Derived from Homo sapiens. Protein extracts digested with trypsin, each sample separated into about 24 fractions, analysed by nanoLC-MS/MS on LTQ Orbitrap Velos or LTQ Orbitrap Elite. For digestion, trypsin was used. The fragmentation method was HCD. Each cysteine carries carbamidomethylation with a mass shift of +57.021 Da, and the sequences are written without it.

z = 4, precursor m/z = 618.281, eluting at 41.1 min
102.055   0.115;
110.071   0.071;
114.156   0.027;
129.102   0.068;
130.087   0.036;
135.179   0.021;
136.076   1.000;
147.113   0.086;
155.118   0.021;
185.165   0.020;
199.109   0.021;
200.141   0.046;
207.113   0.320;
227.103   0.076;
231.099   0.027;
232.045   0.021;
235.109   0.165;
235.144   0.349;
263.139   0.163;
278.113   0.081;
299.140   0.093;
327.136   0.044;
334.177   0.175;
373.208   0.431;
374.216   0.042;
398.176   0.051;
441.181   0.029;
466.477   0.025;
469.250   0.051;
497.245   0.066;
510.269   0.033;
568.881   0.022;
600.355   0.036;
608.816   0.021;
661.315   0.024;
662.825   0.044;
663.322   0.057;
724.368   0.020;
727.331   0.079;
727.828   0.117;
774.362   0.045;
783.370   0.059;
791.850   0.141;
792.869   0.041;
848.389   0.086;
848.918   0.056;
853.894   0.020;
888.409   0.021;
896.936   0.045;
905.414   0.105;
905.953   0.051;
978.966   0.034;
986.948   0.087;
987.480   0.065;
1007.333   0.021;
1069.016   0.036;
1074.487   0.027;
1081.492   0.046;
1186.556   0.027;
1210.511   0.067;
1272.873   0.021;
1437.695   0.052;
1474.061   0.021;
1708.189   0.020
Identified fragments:
m/z 147.113: y1+ +K
m/z 373.208: y3+ +PE
m/z 510.269: y4+ +H
m/z 727.331: y11++
m/z 791.850: y12++ +E
m/z 848.389: y13++ +L
m/z 905.414: y14++ +N
m/z 986.948: y15++ +Y
m/z 263.139: b2+ +VY
m/z 334.177: b3+ +A
m/z 497.245: b4+ +Y
m/z 129.102: y1-H2O+
m/z 130.087: y1-NH3+
m/z 235.144: a2+
m/z 199.109: int PE-CO
m/z 207.113: int YA-CO
m/z 227.103: int PE
m/z 235.109: int YA
m/z 278.113: int YN
m/z 299.140: int YY-CO
m/z 327.136: int YY
m/z 102.055: E immonium
m/z 110.071: H immonium
m/z 136.076: Y immonium
m/z 727.828: y11++ isotope
Proposed peptides:
- VYAYYNLEESCTRFYHPEK selected as M+1	80%
- VYAYYN(+0.98)LEESCTRFYHPEK	5%
Protein: Complement C3 (C3, P01024)
Location: 1479-1497
Taxon: Homo sapiens
Precursor neutral mass: 2469.095 Da (M+1 peak)